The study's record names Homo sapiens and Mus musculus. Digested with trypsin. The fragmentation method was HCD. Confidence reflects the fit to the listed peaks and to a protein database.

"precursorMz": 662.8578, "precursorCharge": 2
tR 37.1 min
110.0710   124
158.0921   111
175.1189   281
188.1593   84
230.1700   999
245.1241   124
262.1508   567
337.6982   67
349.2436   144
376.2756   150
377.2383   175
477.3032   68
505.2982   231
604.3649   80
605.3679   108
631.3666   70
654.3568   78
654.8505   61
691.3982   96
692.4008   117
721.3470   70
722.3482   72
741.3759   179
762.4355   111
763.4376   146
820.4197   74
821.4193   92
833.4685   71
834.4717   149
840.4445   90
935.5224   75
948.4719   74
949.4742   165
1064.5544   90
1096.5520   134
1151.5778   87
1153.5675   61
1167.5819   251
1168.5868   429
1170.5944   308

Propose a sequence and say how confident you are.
{"[+229.1629]-FQVSAATESR": "99%"}

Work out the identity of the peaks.
y1-NH3+ = 158.0921; y1+ = 175.1189; whole tag = 230.1700; y2-NH3+ = 245.1241; y2+ = 262.1508; a1+ = 349.2436; b1+ = 377.2383; a2+ = 477.3032; b2+ = 505.2982; b3+ = 604.3649; b4+ = 691.3982; y7+ = 721.3470; b5+ = 762.4355; y8+ = 820.4197; b6+ = 833.4685; y9+ = 948.4719

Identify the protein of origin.
Ankyrin-2 (Ank2, Q8C8R3, Mus musculus), residues 2021 to 2030.

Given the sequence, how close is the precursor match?
Calculated m/z: 662.8566; error: +1.9 ppm.

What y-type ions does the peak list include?
y1, y2, y7, y8 and y9.